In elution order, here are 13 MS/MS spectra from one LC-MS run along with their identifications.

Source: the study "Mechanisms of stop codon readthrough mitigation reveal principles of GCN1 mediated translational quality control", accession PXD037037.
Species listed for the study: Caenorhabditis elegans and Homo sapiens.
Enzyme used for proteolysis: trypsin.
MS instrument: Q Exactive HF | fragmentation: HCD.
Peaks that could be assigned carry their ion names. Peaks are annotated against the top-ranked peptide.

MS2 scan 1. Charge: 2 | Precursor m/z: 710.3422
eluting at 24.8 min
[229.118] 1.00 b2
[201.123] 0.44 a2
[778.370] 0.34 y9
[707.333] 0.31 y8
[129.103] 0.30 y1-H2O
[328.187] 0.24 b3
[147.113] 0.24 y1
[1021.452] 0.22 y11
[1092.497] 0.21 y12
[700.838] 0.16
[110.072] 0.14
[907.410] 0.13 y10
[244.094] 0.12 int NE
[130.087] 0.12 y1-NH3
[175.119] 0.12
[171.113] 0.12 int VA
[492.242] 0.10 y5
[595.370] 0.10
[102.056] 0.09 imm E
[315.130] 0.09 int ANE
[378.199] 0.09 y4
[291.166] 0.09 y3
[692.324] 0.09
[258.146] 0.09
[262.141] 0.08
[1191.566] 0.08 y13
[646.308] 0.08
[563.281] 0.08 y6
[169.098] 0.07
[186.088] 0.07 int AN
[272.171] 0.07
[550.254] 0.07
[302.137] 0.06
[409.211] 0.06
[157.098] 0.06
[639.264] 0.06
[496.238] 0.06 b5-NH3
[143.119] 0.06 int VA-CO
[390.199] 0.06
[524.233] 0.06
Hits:
1) VEVANEAGSANSSGK (confidence 0.99)
Elemental formula: C56H94N18O25
Calculated monoisotopic mass: 1418.6638 Da
Backbone bonds with an ion: 11 of 14
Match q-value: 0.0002
Source protein: Muscle M-line assembly protein unc-89 (unc-89, O01761)

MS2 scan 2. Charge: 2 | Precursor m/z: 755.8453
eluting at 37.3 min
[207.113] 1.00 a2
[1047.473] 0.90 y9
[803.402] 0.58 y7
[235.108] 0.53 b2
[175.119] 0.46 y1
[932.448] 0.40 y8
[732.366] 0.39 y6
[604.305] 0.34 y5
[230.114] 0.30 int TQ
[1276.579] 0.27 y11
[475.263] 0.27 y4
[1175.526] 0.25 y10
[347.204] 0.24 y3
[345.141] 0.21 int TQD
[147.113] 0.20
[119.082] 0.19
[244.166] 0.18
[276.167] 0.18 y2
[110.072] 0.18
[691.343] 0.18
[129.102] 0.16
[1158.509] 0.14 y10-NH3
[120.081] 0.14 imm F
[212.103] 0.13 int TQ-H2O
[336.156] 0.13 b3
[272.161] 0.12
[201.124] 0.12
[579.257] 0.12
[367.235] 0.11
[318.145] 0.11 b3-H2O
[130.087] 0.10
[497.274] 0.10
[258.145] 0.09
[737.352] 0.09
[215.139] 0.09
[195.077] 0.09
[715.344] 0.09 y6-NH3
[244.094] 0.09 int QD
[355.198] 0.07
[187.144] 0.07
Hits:
1) SFTQDEAQEQATR (confidence 0.99)
Elemental formula: C61H95N19O26
Calculated monoisotopic mass: 1509.6696 Da
Backbone bonds with an ion: 11 of 12
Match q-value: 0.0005
Source protein: Eukaryotic translation initiation factor 3 subunit A (egl-45, P34339)

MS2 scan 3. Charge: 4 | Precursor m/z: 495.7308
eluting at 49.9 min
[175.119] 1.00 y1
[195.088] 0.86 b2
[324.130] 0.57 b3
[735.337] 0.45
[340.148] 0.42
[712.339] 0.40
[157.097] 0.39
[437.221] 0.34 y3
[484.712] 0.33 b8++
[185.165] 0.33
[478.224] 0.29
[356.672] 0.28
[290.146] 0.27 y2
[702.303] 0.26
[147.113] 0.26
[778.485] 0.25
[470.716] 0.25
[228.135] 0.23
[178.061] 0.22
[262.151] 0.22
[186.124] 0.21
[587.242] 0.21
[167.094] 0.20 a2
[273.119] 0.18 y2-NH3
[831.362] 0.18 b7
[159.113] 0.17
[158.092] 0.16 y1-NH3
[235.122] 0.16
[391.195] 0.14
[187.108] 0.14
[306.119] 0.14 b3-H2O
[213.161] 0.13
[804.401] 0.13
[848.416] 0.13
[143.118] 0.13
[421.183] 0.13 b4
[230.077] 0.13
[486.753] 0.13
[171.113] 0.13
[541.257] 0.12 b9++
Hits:
1) GHEPLC[Carbamidomethyl]HHIQNYGFDR (confidence 0.99)
Elemental formula: C86H122N28O25S
Calculated monoisotopic mass: 1978.8857 Da
Backbone bonds with an ion: 9 of 15
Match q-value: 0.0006
Source protein: Alcohol dehydrogenase 1 (adh-1, Q17334)

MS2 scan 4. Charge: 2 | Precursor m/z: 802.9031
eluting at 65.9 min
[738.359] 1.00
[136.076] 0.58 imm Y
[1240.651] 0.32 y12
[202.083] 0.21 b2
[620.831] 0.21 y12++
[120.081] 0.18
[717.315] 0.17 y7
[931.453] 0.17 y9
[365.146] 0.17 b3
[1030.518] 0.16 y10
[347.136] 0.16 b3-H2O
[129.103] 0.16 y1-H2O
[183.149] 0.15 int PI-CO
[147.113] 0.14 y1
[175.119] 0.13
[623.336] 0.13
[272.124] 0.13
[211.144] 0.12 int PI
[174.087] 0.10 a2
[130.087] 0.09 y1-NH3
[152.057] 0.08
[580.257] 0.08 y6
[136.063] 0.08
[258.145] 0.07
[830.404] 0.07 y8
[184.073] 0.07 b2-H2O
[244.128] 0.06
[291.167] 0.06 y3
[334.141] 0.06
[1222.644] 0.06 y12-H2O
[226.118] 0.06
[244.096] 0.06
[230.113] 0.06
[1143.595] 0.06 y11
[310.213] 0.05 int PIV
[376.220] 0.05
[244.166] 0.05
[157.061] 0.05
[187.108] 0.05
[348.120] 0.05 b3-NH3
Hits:
1) NSYPIVTLHSSDGSK (confidence 0.99)
Elemental formula: C69H109N19O25
Calculated monoisotopic mass: 1603.7842 Da
Backbone bonds with an ion: 10 of 14
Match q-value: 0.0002
Source protein: Late endosomal/lysosomal adaptor and MAPK and MTOR activator 5 (lmtr-5, O17268)

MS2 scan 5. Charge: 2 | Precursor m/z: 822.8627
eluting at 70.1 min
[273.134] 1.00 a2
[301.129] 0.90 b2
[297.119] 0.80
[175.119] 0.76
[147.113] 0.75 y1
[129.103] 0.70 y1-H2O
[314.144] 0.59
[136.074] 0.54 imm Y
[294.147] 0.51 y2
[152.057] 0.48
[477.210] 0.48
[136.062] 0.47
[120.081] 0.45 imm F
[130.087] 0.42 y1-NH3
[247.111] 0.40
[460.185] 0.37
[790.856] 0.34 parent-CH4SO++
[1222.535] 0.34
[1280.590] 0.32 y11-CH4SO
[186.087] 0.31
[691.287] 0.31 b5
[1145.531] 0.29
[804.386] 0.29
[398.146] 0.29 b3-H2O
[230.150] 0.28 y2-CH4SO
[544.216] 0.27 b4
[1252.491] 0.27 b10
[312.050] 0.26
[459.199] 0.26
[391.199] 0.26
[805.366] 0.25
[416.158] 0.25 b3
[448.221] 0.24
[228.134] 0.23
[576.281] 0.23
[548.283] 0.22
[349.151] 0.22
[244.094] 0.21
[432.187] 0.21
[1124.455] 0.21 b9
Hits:
1) HYDQFGFNDQVM[Oxidation]K (confidence 0.99)
Elemental formula: C73H101N19O23S
Calculated monoisotopic mass: 1643.7038 Da
Backbone bonds with an ion: 8 of 12
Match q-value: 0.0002
Source protein: Piwi domain-containing protein (csr-1, H2KZD5)

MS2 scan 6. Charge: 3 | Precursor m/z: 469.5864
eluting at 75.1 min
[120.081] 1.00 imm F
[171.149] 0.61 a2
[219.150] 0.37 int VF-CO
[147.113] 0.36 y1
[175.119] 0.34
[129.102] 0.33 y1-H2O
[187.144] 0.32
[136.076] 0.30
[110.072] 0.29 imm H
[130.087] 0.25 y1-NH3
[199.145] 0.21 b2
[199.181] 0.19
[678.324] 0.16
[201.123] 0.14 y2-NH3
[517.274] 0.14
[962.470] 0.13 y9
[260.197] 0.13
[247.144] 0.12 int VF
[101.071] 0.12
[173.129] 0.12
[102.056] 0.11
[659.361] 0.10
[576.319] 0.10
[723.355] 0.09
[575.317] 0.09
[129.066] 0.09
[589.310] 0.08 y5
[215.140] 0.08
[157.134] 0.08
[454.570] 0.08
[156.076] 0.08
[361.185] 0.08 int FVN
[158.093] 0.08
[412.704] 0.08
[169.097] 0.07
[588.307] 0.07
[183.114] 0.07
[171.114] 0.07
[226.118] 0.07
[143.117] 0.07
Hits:
1) VVFVNSATHFSAK (confidence 0.90)
Elemental formula: C65H99N17O18
Calculated monoisotopic mass: 1405.7354 Da
Backbone bonds with an ion: 4 of 12
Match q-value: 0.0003
Source protein: ER membrane protein complex subunit 1 (emc-1, H2L0C0)

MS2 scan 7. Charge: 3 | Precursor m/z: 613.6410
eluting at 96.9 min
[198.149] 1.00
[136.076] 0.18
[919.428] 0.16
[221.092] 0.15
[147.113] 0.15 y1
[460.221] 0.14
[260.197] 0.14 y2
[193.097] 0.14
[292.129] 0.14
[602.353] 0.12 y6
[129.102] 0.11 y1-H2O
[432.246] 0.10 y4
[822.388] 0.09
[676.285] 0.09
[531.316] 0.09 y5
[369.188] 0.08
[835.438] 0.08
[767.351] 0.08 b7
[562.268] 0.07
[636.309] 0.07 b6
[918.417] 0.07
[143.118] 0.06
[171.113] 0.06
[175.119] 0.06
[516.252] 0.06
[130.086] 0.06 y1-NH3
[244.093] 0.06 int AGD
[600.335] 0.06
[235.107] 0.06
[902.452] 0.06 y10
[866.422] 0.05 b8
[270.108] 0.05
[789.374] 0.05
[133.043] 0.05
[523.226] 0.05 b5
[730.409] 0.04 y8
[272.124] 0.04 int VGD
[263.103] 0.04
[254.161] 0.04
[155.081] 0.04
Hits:
1) GNDVHIMVAGDGAAVGDLK (confidence 0.99)
Elemental formula: C77H127N23O27S
Calculated monoisotopic mass: 1837.8992 Da
Backbone bonds with an ion: 11 of 18
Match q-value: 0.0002
Source protein: Peptidase M16 N-terminal domain-containing protein (ucr-2.3, Q9TZ33)

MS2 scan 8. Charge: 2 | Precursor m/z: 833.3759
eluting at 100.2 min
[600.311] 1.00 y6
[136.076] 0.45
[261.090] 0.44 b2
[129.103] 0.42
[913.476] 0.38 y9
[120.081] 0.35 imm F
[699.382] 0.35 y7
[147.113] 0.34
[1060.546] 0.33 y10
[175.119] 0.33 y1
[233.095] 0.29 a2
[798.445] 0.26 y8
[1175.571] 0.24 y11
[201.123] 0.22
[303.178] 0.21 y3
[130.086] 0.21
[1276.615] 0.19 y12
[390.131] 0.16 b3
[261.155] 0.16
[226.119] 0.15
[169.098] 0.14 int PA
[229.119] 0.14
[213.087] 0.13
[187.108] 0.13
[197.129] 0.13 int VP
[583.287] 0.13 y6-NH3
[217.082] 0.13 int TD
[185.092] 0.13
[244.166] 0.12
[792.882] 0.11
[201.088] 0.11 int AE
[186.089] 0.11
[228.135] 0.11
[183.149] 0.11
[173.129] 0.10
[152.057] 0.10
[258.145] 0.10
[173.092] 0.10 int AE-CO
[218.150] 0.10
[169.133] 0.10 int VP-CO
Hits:
1) MEETDFDVVPAEGAR (confidence 0.99)
Elemental formula: C70H108N18O27S
Calculated monoisotopic mass: 1664.7352 Da
Backbone bonds with an ion: 10 of 14
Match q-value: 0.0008
Source protein: Cullin-2 (cul-2, Q17390)

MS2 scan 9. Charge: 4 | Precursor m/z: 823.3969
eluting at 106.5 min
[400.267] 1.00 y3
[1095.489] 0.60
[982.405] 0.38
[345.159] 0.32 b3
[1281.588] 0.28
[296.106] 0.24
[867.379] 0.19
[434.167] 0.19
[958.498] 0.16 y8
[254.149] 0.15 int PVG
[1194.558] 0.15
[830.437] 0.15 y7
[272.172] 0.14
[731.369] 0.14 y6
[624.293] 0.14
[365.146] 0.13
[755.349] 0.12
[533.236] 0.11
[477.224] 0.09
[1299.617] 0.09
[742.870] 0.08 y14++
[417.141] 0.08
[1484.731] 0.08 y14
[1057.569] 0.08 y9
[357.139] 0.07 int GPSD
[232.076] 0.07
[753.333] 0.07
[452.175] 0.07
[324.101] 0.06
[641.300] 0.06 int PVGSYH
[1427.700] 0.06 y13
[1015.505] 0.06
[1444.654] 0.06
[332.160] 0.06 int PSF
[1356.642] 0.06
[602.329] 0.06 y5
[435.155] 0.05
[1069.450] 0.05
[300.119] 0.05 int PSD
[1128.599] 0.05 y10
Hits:
1) IAC[Carbamidomethyl]YPVGSYHNPSFGGVGPSDAVQVESDPRK (confidence 0.90)
Elemental formula: C144H216N40O47S
Calculated monoisotopic mass: 3289.5462 Da
Backbone bonds with an ion: 10 of 30
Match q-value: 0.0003
Source protein: FH2 domain-containing protein (CELE_Y55F3AM.13, Q9N362)
Likely interfering peptide: SNYSVIDNEFGNMR/2 at m/z 823.37, with 365.146 b3, 452.175 b4, 477.224 y4, 624.293 y5, 753.333 y6, 867.379 y7, 982.405 y8, 1095.489 y9, 1194.558 y10, 1281.588 y11, 1444.654 y12

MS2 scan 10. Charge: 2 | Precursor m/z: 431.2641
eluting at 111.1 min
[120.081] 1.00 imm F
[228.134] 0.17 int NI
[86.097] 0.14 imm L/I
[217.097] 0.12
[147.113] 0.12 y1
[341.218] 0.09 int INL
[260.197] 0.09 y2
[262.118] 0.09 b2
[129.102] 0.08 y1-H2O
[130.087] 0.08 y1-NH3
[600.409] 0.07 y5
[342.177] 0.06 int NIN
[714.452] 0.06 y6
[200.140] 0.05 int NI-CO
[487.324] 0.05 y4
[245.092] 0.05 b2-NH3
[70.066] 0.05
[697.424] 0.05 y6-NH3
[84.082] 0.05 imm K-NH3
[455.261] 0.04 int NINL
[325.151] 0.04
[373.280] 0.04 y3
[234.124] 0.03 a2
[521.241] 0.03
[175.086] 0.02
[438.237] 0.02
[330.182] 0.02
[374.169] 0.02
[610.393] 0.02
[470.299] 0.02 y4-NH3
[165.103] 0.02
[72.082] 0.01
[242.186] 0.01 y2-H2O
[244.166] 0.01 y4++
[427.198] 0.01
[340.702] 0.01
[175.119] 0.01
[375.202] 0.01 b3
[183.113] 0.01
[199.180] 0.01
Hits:
1) FNINLLK (confidence 0.99)
Elemental formula: C41H68N10O10
Calculated monoisotopic mass: 860.5120 Da
Backbone bonds with an ion: 6 of 6
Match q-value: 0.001
Source protein: 32 kDa beta-galactoside-binding lectin lec-3 (lec-3, Q09581)

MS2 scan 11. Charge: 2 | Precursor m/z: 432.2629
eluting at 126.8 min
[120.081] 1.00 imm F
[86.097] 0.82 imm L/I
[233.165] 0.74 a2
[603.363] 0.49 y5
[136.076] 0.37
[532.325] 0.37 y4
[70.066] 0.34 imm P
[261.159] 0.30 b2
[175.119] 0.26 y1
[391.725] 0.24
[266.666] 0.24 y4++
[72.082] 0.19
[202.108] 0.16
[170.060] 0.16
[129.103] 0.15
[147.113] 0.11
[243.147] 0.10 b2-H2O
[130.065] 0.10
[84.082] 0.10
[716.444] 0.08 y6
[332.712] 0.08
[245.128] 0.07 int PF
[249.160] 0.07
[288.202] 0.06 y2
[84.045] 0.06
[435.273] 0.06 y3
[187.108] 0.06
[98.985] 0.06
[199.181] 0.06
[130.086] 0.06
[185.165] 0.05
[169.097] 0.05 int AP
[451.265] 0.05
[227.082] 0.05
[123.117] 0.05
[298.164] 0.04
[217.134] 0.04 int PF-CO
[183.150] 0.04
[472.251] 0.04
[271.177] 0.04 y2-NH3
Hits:
1) FLAPFLR (confidence 0.99)
Elemental formula: C44H66N10O8
Calculated monoisotopic mass: 862.5065 Da
Backbone bonds with an ion: 6 of 6
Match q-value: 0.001

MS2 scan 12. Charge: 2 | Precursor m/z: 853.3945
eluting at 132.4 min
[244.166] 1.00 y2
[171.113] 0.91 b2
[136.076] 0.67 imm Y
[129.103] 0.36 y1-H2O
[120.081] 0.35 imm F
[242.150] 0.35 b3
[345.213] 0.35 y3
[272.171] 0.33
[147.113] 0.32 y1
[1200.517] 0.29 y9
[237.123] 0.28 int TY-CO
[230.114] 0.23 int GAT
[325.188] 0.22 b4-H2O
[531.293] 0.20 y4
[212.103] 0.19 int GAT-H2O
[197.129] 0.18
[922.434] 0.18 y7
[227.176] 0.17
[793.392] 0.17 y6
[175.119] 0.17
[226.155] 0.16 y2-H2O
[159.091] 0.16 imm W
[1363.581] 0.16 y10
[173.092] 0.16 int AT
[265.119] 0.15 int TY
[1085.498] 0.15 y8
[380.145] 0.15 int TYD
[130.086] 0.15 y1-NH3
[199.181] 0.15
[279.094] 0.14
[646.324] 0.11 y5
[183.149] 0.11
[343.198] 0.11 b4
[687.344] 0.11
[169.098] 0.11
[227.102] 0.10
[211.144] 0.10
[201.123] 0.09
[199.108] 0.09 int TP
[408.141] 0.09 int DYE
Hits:
1) LGATYDYEFDWTPK (confidence 0.99)
Elemental formula: C81H108N16O25
Calculated monoisotopic mass: 1704.7672 Da
Backbone bonds with an ion: 12 of 13
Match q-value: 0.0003
Source protein: Casein kinase I gamma (csnk-1, Q8WQ99)

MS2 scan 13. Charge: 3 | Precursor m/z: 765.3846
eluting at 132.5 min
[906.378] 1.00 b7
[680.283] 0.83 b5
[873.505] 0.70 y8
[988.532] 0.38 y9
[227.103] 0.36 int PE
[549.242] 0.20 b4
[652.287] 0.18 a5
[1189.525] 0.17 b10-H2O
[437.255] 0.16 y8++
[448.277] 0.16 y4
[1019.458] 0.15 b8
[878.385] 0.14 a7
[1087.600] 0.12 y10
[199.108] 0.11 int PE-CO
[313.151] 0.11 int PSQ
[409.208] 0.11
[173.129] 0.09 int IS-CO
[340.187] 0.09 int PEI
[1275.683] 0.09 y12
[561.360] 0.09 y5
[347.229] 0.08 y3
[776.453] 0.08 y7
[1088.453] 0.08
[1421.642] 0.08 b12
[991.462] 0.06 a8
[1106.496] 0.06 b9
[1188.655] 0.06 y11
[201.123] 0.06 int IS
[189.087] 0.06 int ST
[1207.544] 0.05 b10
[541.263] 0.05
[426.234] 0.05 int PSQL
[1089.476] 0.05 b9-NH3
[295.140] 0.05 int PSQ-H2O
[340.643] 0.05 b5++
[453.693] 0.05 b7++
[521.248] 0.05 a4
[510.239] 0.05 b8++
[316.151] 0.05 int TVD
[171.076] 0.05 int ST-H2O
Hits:
1) RDNYMPEISTVDPSQLTSIK (confidence 0.99)
Elemental formula: C98H160N26O35S
Calculated monoisotopic mass: 2293.1260 Da
Backbone bonds with an ion: 12 of 19
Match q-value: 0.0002
Source protein: Small ribosomal subunit protein eS17 (rps-17, O01692)